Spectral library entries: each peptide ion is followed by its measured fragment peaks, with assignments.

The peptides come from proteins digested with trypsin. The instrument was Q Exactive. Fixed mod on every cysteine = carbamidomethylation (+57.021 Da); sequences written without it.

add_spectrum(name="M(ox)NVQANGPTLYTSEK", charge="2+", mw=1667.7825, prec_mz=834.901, data={
    262.086: (999, "b2"),
    361.154: (773, "b3"),
    770.405: 759,
    995.503: (409, "y9"),
    1180.583: (394, "y11"),
    217.064: 337,
    288.203: 322,
    1256.479: 322,
    304.343: 308,
    464.235: (275, "y4"),
    1109.545: (262, "y10"),
    175.119: 252,
    198.087: (153, "b2-CH4SO"),
    363.187: (152, "y3"),
    1291.617: (138, "y12-NH3"),
    183.149: 133,
    627.298: (128, "y5"),
    297.156: (116, "b3-CH4SO"),
    333.159: (115, "a3"),
    245.059: (114, "b2-NH3"),
    225.025: 112,
    202.082: 111,
    944.495: 111,
    1308.639: (110, "y12"),
    147.113: (103, "y1"),
    136.076: (101, "imm Y"),
    191.118: 101,
    938.482: (100, "y8"),
    148.559: 94,
    258.145: (92, "y2-H2O"),
    219.113: 89,
    129.102: (87, "y1-H2O"),
    252.134: 84,
    172.293: 82,
    299.136: 81,
    810.322: 81,
    344.128: (79, "b3-NH3"),
    982.746: 78,
    140.116: 78,
    129.413: 76
})
ID confidence: 0.99